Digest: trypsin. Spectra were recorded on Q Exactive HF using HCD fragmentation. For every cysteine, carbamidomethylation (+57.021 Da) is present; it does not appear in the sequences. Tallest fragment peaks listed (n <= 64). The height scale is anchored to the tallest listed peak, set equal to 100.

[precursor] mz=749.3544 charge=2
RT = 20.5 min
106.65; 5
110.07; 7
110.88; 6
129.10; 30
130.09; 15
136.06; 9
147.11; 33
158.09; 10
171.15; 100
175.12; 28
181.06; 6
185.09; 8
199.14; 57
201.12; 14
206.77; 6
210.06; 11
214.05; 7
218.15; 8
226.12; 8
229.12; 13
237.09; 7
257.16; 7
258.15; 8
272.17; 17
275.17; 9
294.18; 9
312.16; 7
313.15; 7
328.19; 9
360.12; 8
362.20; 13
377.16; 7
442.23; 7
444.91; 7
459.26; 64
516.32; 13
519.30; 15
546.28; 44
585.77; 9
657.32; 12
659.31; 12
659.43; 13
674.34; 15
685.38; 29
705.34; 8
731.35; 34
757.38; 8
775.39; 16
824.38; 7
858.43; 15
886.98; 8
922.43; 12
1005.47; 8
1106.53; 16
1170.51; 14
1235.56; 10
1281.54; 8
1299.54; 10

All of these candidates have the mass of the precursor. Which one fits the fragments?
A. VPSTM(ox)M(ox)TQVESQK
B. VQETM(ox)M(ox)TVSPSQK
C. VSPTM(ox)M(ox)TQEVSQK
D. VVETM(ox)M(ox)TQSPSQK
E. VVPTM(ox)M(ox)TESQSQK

Best fit: D
Totals of matched b and y ions: 3 for A, 5 for B, 3 for C, 13 for D and 5 for E.

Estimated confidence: 99%
Peak annotations: [(147.11, "y1"), (275.17, "y2"), (362.20, "y3"), (459.26, "y4"), (546.28, "y5"), (674.34, "y6"), (775.39, "y7"), (922.43, "y8"), (1170.51, "y10"), (585.77, "y10^2+"), (1299.54, "y11"), (199.14, "b2"), (328.19, "b3"), (129.10, "y1-18"), (130.09, "y1-17"), (257.16, "y2-18"), (258.15, "y2-17"), (442.23, "y4-17"), (657.32, "y6-17"), (757.38, "y7-18"), (858.43, "y8-64"), (1005.47, "y9-64"), (1235.56, "y11-64"), (1281.54, "y11-18"), (659.31, "b6-64"), (171.15, "a2"), (185.09, "internal SP"), (201.12, "internal VE-28"), (229.12, "internal VE"), (313.15, "internal QSP")]